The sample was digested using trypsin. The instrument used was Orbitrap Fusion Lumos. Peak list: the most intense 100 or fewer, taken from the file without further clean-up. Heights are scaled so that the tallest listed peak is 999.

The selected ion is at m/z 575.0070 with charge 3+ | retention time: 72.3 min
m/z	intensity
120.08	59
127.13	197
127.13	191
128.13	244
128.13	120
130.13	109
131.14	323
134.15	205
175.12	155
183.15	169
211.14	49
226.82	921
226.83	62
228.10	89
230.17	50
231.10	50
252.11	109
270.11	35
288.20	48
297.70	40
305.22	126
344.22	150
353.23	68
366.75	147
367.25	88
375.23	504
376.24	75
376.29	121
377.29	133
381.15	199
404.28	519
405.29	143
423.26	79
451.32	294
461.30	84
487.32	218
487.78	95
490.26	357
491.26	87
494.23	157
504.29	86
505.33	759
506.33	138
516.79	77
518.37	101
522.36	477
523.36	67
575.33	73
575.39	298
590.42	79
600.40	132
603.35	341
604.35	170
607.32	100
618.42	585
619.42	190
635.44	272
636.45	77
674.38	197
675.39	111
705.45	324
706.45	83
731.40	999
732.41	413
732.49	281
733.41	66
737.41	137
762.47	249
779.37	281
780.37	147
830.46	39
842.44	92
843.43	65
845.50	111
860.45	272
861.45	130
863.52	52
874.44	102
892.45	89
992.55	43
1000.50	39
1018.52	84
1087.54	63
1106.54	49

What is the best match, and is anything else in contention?
NHEIIGDIVPLAK(+304.21) (confidence 99%)

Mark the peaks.
* 505.33 = y2-NH3
* 618.42 = y3-NH3
* 522.36 = y2
* 131.14 = reporter
* 451.32 = y1
* 779.37 = b7
* 732.49 = y4
* 635.44 = y3
* 128.13 = reporter
* 134.15 = reporter
* 381.15 = b3
* 127.13 = reporter
* 127.13 = reporter
* 619.42 = y3-NH3 isotope
* 494.23 = b4
* 366.75 = y4++
* 780.37 = b7 isotope
* 506.33 = y2-NH3 isotope
* 305.22 = tag ion
* 128.13 = reporter
* 130.13 = reporter
* 252.11 = b2
* 874.44 = b8-H2O
* 607.32 = b5
* 892.45 = b8
* 367.25 = y4++ isotope
* 636.45 = y3 isotope
* 523.36 = y2 isotope

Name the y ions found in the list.
y1, y2, y3 and y4.

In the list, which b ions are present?
b2, b3, b4, b5, b7 and b8.